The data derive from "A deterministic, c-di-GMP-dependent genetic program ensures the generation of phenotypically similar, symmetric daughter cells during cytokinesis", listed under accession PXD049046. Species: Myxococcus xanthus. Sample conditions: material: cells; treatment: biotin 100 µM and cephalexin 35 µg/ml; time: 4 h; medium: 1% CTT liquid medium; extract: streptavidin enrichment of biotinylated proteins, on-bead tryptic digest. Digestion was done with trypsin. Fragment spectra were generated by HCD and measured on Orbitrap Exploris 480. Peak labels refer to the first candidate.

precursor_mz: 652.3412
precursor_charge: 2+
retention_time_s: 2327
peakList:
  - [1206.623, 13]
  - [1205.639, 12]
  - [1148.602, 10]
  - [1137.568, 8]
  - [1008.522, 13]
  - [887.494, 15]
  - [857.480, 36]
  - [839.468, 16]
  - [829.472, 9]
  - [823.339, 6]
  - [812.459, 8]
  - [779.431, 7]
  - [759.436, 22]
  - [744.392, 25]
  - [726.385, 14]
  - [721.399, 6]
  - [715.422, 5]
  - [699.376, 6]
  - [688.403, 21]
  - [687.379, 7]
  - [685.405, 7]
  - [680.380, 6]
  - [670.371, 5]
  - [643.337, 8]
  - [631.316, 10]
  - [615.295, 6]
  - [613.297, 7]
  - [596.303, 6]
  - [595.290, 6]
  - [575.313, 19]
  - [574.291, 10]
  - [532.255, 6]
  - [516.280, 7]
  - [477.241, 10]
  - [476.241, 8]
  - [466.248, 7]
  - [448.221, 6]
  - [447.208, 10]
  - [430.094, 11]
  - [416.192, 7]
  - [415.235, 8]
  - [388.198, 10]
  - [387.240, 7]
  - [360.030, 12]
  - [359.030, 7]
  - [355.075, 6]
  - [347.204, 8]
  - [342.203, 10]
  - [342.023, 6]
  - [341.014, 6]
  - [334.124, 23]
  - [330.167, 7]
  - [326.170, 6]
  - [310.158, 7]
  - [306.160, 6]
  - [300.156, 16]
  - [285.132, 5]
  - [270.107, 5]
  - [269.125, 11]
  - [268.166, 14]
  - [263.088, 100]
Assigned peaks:
  263.088 y2
  268.166 b3
  300.156 internal-LAD
  330.167 internal-TDL
  334.124 y3
  342.203 internal-DLL
  387.240 a4
  415.235 b4
  447.208 y4
  516.280 b5
  574.291 internal-PIFTD
  613.297 b6-H2O
  631.316 b6
  643.337 precursor-H2O++
  726.385 b7-H2O
  744.392 b7
  839.468 b8-H2O
  857.480 b8
Suggested sequence: GPIFTDLLLADE, near certain
PTMs: none | Monoisotopic mass: 1302.6707 Da | Bond coverage: 8 of 11 | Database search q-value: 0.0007 | Cleavage: one end was not made by the enzyme | Residues the ladder does not order: G1-I3, D11-E12